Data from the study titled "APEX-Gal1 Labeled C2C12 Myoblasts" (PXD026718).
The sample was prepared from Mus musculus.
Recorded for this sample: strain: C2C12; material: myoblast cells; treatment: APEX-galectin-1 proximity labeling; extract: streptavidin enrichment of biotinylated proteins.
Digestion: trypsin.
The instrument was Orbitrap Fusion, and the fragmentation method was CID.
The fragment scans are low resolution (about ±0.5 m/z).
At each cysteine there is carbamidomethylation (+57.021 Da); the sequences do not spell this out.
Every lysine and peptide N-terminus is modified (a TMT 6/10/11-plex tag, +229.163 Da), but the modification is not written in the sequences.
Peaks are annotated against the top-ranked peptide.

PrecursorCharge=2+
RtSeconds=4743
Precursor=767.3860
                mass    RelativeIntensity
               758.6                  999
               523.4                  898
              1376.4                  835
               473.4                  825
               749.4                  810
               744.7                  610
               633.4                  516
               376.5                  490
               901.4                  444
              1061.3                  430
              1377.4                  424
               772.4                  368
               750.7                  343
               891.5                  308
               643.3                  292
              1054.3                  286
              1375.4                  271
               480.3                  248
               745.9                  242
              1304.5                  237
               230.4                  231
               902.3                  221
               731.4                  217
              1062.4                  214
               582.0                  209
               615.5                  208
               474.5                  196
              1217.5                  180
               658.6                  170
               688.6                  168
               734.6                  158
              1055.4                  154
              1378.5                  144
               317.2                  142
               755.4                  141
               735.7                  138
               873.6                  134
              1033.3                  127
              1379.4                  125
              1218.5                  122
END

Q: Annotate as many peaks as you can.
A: {"376.5": "y1", "473.4": "y2", "633.4": "y3", "891.5": "y5", "1217.5": "y7", "317.2": "b1", "480.3": "b2", "643.3": "b3", "772.4": "b4", "901.4": "b5", "1061.3": "b6", "615.5": "a3 or y3-H2O", "758.6": "parent-H2O 2+", "474.5": "y2 M+1", "902.3": "b5 M+1", "1062.4": "b6 M+1", "1218.5": "y7 M+1"}

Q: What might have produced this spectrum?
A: SYYEECPK - 99%

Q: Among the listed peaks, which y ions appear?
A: y1, y2, y3, y5 and y7.

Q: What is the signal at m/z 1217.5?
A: m/z 1217.5 is labelled y7, which refers to the last 7 residues (YYEECPK), charge 1+.